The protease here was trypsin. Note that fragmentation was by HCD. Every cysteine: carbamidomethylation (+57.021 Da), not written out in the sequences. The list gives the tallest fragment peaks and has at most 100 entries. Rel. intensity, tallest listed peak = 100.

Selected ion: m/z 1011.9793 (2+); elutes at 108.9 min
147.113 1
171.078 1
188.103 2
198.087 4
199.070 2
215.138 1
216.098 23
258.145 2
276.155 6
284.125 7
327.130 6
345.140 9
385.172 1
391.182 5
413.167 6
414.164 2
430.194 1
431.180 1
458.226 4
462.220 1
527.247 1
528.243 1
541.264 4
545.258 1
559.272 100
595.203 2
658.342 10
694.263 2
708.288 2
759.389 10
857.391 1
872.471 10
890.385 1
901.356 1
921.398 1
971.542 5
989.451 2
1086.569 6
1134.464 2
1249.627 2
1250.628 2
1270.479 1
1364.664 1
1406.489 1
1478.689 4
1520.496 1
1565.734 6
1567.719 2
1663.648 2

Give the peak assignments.
y1 +K: 147.113
y2 +E: 276.155
y3 +D: 391.182
y4 +A: 462.220
y5 +P: 559.272
y6 +V: 658.342
y7 +T: 759.389
y8 +L: 872.471
y9 +V: 971.542
y10 +D: 1086.569
y11 +Y: 1249.627
y12 +D: 1364.664
y13 +N: 1478.689
y14 +S: 1565.734
b2 +NT: 216.098
b3 +E: 345.140
b4 +L: 458.226
b5 +S: 545.258
y2-H2O: 258.145
y5-H2O: 541.264
b2-H2O: 198.087
b2-NH3: 199.070
b3-H2O: 327.130
b5-H2O: 527.247
b10-NH3: 1134.464
a2: 188.103
internal LT: 215.138
internal PAD: 284.125
internal PADE: 413.167
internal LSND: 430.194
y11 isotope: 1250.628

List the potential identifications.
1. NTELSNDYDVLTVPADEK (0.99)

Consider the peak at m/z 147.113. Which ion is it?
It is y1 at m/z 147.113: the last residue (K), charge 1+.

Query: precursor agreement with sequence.
Theory gives m/z 1011.9787; the error is then +0.5 ppm.